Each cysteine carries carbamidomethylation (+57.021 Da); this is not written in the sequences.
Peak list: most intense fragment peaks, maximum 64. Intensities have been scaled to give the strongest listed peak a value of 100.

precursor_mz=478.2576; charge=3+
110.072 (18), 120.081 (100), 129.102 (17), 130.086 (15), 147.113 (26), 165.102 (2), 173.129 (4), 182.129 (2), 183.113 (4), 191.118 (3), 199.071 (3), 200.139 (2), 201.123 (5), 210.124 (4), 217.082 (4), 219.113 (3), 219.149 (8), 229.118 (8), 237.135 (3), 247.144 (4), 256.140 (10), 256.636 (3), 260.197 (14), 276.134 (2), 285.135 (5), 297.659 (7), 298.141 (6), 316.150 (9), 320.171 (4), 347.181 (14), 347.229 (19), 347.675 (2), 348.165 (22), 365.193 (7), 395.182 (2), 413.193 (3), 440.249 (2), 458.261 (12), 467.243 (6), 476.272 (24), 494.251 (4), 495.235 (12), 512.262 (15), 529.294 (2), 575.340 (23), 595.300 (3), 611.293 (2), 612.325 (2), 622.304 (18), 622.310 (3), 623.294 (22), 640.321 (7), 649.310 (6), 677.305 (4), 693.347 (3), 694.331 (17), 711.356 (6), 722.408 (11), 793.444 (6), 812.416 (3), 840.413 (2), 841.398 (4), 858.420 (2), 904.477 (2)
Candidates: {"QVHFQAFVESLK": 0.99}
Modified residues: none; Calculated monoisotopic mass: 1431.7510 Da; Matched intensity: 87%; From protein: SFRICE_025813 (LOC118264679, A0A2H1W9H6); Residues: 58-69; Stretches of unproven order: Q1-H3
Fragment ions:
110.07	imm. H
120.08	imm. F
129.10	y1-H2O
130.09	y1-NH3
147.11	y1
173.13	int. SL-CO
183.11	int. SL-H2O
191.12	int. AF-CO
199.07	int. ES-H2O
200.14	a2
201.12	int. SL
210.12	b2-H2O
217.08	int. ES
219.11	int. AF
219.15	int. FV-CO
229.12	int. VE
237.14	int. VH
247.14	int. FV
256.64	b4^2+
260.20	y2
276.13	int. FQ
285.14	int. HF
298.14	int. VES-H2O
316.15	int. VES
347.18	b3-H2O
347.23	y3
348.17	b3-NH3
365.19	b3
413.19	int. HFQ
458.26	y4-H2O
476.27	y4
494.25	b4-H2O
495.24	b4-NH3
512.26	b4
575.34	y5
612.33	a5
622.31	b5-H2O
623.29	b5-NH3
640.32	b5
693.35	b6-H2O
694.33	b6-NH3
711.36	b6
722.41	y6
793.44	y7
840.41	b7-H2O
841.40	b7-NH3
858.42	b7
904.48	y8-NH3

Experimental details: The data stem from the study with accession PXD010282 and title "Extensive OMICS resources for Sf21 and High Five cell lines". Organisms in this study: Spodoptera frugiperda and Trichoplusia ni. Experimental condition: strain: Sf21; material: cells; extract: tryptic peptides, high pH reversed-phase prefractionated; method: MaxQuant Andromeda peak list, HCD FTMS. Enzyme used for proteolysis: trypsin. These are deconvoluted peaks, so an ion of higher charge, the precursor included, can appear at its 1+ m/z.